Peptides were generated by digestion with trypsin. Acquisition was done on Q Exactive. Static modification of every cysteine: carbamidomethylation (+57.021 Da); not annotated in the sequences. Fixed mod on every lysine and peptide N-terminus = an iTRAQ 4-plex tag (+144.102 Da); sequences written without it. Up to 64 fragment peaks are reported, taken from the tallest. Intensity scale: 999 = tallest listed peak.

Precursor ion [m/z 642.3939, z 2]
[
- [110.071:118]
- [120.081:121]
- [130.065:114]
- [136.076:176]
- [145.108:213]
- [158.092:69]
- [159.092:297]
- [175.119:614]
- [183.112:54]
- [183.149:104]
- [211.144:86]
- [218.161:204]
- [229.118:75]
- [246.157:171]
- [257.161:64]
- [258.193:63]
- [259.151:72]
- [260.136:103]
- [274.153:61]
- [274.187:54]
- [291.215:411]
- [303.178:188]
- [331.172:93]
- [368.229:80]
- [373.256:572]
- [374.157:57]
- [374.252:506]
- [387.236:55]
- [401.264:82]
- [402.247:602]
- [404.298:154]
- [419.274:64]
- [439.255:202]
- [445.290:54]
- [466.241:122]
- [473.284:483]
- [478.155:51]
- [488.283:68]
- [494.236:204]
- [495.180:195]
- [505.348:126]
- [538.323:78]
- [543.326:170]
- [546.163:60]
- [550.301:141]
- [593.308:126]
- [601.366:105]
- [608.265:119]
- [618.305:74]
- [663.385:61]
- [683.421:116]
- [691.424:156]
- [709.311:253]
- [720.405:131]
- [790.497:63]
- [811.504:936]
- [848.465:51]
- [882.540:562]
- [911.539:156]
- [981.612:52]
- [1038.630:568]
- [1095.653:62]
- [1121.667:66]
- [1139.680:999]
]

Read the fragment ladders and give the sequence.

Since the precursor at m/z 642.3939 has charge 2+, its neutral mass is 1282.773 Da.

Reading from the C-terminal end, the y series starts at water plus a proton (19.018):
y1 175.119: +156.101 = R
y2 274.187: +99.068 = V
y3 373.256: +99.069 = V
y4 488.283: +115.027 = D
y5 601.366: +113.083 = L/I
y7 811.504: +210.138 = possibly L/I + P (order not shown)
y8 882.540: +71.036 = A
y9 981.612: +99.072 = V
y10 1038.630: +57.018 = G
Intact peptide (MH+) less the final y ion: 245.15 = T with the terminal +144.10

Take a proton (1.007) as the start and read the b series from the N-terminus:
b1 246.157: +245.150 = T with the terminal +144.10
b2 303.178: +57.021 = G
b3 402.247: +99.069 = V
b4 473.284: +71.037 = A
b6 683.421: +210.137 = possibly L/I + P (order not shown)
b8 911.539: +228.118 = possibly D + L/I, or E + V (order not shown)
Between the last b ion and the whole peptide (MH+ - H2O): 354.23 = residues not identified by this step

Partial sequence: TGVA[210.137 Da]LDVVR. Read L as L or I.

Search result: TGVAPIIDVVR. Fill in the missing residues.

210.137: PI, 210.137 by calculation
Calculated mass 1282.773 Da; observed 1282.773 Da.

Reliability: 0.99
Fragment assignments:
145.108,cleaved tag
158.092,y1-NH3
175.119,y1
183.149,internal PI-CO
211.144,internal PI
218.161,a1
229.118,internal ID
246.157,b1
257.161,y2-NH3
274.187,y2
303.178,b2
373.256,y3
374.252,a3
402.247,b3
439.255,internal PIID
445.290,a4
473.284,b4
488.283,y4
538.323,internal PIIDV
601.366,y5
683.421,b6
811.504,y7
882.540,y8
911.539,b8
981.612,y9
1038.630,y10